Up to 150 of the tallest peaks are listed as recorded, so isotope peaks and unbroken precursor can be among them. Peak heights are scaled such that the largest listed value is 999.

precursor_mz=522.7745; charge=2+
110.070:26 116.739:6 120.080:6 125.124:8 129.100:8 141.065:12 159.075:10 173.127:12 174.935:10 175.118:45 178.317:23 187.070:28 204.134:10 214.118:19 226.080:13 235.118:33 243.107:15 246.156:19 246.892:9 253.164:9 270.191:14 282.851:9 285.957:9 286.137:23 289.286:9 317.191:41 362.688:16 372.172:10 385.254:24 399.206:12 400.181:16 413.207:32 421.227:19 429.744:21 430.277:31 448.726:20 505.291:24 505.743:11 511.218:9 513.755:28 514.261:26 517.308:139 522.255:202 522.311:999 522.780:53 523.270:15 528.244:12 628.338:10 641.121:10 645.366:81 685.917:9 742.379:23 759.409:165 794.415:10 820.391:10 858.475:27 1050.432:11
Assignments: a2 (159.075), y1 (175.118), b2 (187.070), internal-VN (214.118), internal-NQ (243.107), y2 (246.156), b3 (286.137), y3 (317.191), b4 (400.181), y8-NH3++ (421.227), y8++ (429.744), y4 (430.277), b5-NH3 (511.218), y5 (517.308), b5 (528.244), y6-NH3 (628.338), y6 (645.366), y7-NH3 (742.379), y7 (759.409), y8 (858.475)
Potential peptides: {"AN(+0.98)VNQSLAAR": 0.95}
Modifications: deamidation on N2
Explained intensity: 30%
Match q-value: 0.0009
Precursor neutral mass: 1043.534 Da
Order not fixed by the main ion series: A1-N2

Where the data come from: The study covers Yarrowia lipolytica and Rhodotorula toruloides. enzyme=trypsin. Fragmented by HCD.